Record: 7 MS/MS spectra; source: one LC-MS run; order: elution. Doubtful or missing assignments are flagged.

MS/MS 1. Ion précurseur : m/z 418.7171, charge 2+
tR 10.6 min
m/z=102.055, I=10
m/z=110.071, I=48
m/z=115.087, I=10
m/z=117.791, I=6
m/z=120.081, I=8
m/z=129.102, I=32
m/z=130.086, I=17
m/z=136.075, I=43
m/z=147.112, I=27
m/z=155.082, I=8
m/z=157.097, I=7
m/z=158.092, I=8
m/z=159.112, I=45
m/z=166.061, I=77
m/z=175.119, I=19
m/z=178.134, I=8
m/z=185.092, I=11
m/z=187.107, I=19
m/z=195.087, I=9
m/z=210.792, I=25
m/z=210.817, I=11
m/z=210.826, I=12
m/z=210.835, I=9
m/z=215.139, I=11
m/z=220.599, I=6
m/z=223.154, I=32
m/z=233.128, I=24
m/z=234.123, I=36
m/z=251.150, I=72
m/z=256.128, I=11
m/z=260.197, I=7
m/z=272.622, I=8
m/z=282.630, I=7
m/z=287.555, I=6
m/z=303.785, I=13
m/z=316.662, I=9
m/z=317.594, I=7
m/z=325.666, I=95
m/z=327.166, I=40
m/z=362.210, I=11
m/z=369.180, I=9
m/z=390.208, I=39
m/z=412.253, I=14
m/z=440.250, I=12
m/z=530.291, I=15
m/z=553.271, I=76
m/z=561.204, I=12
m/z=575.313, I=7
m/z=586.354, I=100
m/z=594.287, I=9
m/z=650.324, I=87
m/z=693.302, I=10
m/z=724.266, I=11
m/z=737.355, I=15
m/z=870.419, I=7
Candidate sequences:
#1 VSPYTNR - 85%
PTMs: none; Monoisotopic mass: 835.4188 Da; Order not fixed by the main ion series: T5-N6
Assigned peaks: 136.08 [imm Y], 158.09 [y1-NH3], 159.11 [a2], 175.12 [y1], 187.11 [b2], 316.66 [y5-H2O²⁺], 325.67 [y5²⁺], 369.18 [y6²⁺], 390.21 [y3], 553.27 [y4], 650.32 [y5], 737.36 [y6]

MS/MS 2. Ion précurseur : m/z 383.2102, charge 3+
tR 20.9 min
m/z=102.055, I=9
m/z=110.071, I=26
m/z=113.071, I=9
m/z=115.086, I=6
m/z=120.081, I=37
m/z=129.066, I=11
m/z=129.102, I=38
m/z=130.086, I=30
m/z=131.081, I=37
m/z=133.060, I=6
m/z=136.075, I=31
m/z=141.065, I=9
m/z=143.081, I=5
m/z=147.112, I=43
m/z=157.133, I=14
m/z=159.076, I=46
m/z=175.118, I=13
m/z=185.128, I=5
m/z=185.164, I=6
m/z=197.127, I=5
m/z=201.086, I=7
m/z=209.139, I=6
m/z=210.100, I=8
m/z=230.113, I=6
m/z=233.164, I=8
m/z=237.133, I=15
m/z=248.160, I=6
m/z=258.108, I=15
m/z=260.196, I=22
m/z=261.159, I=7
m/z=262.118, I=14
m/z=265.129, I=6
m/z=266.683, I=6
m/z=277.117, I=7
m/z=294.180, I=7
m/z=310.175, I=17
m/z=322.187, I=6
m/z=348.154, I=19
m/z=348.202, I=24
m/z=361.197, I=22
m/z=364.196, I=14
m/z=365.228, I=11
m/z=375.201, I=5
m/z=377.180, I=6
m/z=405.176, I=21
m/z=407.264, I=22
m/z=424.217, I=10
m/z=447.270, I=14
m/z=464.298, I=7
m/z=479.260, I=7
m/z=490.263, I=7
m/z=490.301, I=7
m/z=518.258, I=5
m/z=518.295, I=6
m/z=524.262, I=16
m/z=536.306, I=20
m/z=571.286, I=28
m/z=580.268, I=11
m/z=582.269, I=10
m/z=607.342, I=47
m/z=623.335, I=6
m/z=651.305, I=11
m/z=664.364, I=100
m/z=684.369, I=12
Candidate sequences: no peptide assigned
Part of the spectrum fits: KVHVIFNYK/3 at m/z 383.23, with 147.11 [y1], 310.18 [y2], 365.23 [b3], 424.22 [y3], 464.30 [b4], 571.29 [y4], 684.37 [y5]

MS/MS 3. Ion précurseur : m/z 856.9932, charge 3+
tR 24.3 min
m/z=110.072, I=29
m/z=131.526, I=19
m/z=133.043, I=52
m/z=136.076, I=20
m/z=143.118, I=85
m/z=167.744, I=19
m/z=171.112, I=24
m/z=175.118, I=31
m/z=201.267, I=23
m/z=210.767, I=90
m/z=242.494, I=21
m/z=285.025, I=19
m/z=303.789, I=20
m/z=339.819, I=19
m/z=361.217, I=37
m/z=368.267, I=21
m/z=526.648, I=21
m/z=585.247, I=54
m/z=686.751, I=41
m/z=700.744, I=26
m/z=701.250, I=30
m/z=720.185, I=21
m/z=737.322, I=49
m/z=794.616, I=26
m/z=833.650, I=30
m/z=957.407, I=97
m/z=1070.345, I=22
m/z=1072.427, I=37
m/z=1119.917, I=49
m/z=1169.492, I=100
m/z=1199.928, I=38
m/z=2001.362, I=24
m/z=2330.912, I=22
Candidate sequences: no peptide assigned

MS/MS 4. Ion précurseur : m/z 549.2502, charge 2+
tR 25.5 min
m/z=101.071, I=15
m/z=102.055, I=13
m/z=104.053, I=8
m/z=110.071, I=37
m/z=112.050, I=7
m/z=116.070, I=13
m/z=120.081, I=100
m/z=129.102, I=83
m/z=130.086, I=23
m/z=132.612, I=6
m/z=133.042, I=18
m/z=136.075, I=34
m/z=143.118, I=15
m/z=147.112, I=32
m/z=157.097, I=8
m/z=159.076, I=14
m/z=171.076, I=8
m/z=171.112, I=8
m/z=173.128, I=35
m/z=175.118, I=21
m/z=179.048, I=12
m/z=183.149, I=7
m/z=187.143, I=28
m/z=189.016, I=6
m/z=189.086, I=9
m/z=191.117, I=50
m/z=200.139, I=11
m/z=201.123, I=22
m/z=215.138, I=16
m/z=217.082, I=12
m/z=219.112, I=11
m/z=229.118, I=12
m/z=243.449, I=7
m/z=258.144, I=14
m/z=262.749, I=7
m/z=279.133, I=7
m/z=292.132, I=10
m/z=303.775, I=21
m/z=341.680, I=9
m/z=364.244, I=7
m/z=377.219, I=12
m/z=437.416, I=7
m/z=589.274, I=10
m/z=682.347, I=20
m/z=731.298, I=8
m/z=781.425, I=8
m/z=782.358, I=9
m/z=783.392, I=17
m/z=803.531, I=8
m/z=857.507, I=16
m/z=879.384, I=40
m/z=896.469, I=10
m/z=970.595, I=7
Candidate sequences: no confident match

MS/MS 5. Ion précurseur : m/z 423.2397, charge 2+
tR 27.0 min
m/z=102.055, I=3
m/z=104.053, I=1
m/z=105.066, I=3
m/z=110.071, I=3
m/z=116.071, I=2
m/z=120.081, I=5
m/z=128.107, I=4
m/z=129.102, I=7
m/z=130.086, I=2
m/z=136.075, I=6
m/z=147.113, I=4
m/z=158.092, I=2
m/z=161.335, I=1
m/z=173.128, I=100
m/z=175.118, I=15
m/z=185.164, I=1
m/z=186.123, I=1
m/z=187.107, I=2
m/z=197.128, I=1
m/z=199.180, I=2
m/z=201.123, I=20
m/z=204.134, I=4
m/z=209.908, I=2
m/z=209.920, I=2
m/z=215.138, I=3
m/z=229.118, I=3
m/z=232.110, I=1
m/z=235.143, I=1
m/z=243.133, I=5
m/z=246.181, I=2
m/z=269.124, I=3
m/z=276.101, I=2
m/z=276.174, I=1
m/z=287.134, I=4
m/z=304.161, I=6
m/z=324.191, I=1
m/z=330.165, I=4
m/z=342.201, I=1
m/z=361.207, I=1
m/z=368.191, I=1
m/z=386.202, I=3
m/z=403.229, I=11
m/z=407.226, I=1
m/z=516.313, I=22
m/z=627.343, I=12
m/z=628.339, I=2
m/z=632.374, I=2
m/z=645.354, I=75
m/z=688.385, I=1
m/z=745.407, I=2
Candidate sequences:
#1 SIELVER - 85%
PTMs: none; Monoisotopic mass: 844.4654 Da; Order not fixed by the main ion series: S1-I2
Assigned peaks: 102.06 [imm E], 158.09 [y1-NH3], 173.13 [a2], 175.12 [y1], 201.12 [b2], 215.14 [int. IE-CO], 229.12 [int. VE], 243.13 [int. IE], 287.13 [y2-NH3], 304.16 [y2], 324.19 [int. ELV-H2O], 330.17 [b3], 342.20 [int. ELV], 386.20 [y3-NH3], 403.23 [y3], 516.31 [y4], 627.34 [y5-H2O], 645.35 [y5]

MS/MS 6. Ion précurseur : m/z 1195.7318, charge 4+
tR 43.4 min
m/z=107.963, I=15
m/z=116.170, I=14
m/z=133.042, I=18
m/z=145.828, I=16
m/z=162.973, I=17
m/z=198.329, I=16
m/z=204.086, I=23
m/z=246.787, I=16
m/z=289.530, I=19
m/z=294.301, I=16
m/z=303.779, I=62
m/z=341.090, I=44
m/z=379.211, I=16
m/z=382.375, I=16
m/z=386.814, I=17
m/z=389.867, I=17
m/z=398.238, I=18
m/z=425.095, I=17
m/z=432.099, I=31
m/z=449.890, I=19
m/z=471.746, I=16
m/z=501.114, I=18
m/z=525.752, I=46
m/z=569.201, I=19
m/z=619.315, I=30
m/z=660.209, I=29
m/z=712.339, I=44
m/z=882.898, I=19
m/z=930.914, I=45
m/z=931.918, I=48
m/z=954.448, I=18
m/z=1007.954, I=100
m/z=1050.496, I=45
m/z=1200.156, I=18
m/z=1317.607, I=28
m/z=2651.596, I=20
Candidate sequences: unidentified

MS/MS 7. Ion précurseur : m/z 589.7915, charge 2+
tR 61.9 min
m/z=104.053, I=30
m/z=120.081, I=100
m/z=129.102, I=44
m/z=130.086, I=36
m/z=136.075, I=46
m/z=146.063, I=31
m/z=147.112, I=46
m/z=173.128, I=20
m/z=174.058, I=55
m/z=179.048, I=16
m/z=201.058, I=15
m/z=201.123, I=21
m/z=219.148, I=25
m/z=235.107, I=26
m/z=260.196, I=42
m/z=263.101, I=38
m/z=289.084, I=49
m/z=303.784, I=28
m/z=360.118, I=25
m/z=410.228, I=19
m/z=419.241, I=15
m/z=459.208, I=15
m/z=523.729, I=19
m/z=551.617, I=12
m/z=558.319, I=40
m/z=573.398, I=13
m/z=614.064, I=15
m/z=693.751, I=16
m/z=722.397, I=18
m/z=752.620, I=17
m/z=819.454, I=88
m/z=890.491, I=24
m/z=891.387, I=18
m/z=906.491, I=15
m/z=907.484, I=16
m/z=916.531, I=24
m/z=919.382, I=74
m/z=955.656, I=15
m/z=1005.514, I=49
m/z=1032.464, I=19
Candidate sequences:
#1 [Acetyl]-MDLETTWLK - 45%
Assigned peaks: 104.05 [imm M], 129.10 [y1-H2O], 130.09 [y1-NH3], 146.06 [a1], 147.11 [y1], 174.06 [b1], 260.20 [y2], 289.08 [b2], 459.21 [int. DLET], 890.49 [y7], 891.39 [a7], 919.38 [b7], 1005.51 [y8], 1032.46 [b8]

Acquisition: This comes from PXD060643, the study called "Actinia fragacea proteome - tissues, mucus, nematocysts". The origin of the sample is Actinia fragacea. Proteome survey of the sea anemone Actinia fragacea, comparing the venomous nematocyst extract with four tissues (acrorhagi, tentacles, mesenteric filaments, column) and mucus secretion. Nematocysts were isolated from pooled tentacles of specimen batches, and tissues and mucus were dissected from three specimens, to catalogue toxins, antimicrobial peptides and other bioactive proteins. Experimental condition: extract: SDT buffer protein extract, trypsin digest. The proteins underwent trypsin digestion. Acquisition: HCD on Q Exactive HF.